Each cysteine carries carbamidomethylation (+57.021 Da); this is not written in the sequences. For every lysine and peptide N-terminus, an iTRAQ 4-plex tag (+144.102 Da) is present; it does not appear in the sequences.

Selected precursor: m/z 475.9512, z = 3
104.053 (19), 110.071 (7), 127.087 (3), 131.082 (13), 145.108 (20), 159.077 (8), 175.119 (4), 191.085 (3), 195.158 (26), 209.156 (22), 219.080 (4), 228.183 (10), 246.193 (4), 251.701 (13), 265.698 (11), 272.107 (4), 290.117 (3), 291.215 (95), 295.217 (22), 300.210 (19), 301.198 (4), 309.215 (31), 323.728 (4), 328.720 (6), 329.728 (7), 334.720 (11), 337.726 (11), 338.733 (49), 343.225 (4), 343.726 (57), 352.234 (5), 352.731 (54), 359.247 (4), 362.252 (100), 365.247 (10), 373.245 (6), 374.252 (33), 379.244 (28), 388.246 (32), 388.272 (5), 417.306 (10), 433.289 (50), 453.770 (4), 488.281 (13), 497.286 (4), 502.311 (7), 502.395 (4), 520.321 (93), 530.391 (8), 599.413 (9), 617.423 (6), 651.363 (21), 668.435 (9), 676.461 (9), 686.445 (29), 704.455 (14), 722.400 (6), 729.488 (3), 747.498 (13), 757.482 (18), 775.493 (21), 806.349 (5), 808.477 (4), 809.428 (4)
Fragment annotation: 104.053: Imm-M, 131.082: internal SA-CO, 145.108: intact tag, 159.077: internal SA, 191.085: internal MS-CO, 209.156: b1++, 219.080: internal MS, 265.698: b2++, 272.107: internal SAM-H2O, 290.117: internal SAM, 291.215: y1, 300.210: b3-H2O++, 309.215: b3++, 343.726: b4-H2O++, 352.731: b4++, 362.252: y2, 379.244: b5-H2O++, 388.246: b5++, 417.306: b1, 433.289: y3, 453.770: b6++, 488.281: b7-H2O++, 497.286: b7++, 502.311: y4-H2O, 502.395: a2, 520.321: y4, 530.391: b2, 599.413: b3-H2O, 617.423: b3, 651.363: y5, 676.461: a4, 686.445: b4-H2O, 704.455: b4, 722.400: y6, 747.498: a5, 757.482: b5-H2O, 775.493: b5, 809.428: y7
Matches:
  KLSSAMSAAK | 0.99
Modifications: only the fixed ones
Error: -4.8 ppm
Bond coverage: 9 of 9
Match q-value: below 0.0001
Organism: Mus musculus

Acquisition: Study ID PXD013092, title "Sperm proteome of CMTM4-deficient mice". The sample was sourced from Mus musculus. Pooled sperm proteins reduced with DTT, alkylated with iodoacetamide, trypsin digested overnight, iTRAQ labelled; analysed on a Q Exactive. Experimental condition: material: sperm; itraq mix: Cmtm4 knockout and wild type. Enzyme: trypsin. The mass spectrometer used for acquisition was Q Exactive.